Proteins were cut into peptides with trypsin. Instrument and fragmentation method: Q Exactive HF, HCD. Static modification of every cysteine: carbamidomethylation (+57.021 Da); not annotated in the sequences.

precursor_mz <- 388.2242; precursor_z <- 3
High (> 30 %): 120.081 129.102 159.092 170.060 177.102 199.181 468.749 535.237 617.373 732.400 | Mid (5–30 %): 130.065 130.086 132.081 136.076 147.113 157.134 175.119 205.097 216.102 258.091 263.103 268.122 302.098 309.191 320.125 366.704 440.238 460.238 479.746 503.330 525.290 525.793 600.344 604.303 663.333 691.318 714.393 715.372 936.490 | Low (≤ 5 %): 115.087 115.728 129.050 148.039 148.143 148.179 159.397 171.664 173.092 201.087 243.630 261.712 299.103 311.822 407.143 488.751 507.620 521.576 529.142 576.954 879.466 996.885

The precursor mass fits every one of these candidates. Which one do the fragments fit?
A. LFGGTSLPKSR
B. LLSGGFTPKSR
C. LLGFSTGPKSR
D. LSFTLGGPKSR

Choose C, LLGFSTGPKSR. Counting the matched b and y ions gives 2 for A, 4 for B, 8 for C and 2 for D.

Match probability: 0.99
Annotation:
  175.119 y1
  732.400 y7
  366.704 y7++
  879.466 y8
  440.238 y8++
  936.490 y9
  468.749 y9++
  525.290 y10++
  714.393 y7-H2O
  715.372 y7-NH3
  460.238 y9-NH3++
  199.181 a2
  120.081 imm(F)
  525.793 y10++ 13C